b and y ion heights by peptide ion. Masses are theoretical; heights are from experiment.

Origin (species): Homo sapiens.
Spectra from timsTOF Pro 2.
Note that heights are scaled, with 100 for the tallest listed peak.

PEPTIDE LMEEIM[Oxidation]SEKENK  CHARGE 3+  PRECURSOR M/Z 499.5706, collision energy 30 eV
390.1983 70 y3
441.2053 93 y7++
497.7473 69 y8++
503.2170 73 b4
518.2933 55 y4
554.2567 69 b9++
562.2686 100 y9++
616.3011 41 b5
618.7780 92 b10++
626.7899 61 y10++
647.3359 77 y5
692.3102 74 y11++
734.3679 66 y6
850.3685 10 b7
881.4033 51 y7
994.4874 67 y8
1123.5299 24 y9

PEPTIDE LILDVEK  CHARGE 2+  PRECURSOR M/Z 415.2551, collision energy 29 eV
276.1554 73 y2
375.2238 70 y3
490.2508 100 y4
603.3348 61 y5
716.4189 97 y6

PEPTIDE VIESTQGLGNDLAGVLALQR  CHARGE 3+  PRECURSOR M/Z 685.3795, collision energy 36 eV
487.2987 86 y4
600.3828 58 y5
658.3406 100 b6
699.4512 79 y6
756.4727 62 y7
827.5098 42 y8
1355.6802 22 b14

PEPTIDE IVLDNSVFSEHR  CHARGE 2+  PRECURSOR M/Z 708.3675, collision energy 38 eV
213.1598 56 b2
312.1779 33 y2
441.2205 19 y3
441.2708 27 b4
528.2525 41 y4
555.3137 15 b5
642.3457 41 b6
675.3209 100 y5
741.4141 10 b7
774.3893 54 y6
861.4213 29 y7
888.4825 13 b8
975.4643 39 y8
1090.4912 61 y9
1203.5753 18 y10
1241.6161 33 b11
1302.6437 12 y11

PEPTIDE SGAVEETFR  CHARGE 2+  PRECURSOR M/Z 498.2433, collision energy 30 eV
216.0979 42 b3
315.1663 24 b4
322.1874 42 y2
423.2350 82 y3
552.2776 100 y4
681.3203 95 y5
780.3887 94 y6
851.4258 29 y7
908.4472 51 y8

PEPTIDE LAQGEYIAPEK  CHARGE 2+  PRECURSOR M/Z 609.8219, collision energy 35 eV
276.1554 41 y2
373.2082 100 y3
444.2453 68 y4
557.3293 67 y5
662.3144 74 b6
720.3926 55 y6
846.4356 36 b8
849.4352 43 y7
906.4567 48 y8
1034.5153 56 y9
1072.5310 37 b10
1105.5524 54 y10

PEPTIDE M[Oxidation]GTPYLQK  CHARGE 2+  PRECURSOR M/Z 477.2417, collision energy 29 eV
205.0641 30 b2
275.1714 23 y2
306.1118 51 b3
388.2554 19 y3
551.3188 31 y4
648.3715 100 y5
749.4192 13 y6
806.4407 30 y7

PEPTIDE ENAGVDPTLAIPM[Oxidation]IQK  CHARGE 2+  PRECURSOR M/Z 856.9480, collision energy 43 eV
372.1514 84 b4
586.2467 12 b6
632.3436 100 y5
745.4277 80 y6
784.3472 24 b8
816.4648 24 y7
897.4312 67 b9
929.5488 83 y8
1127.6493 48 y10
1242.6763 12 y11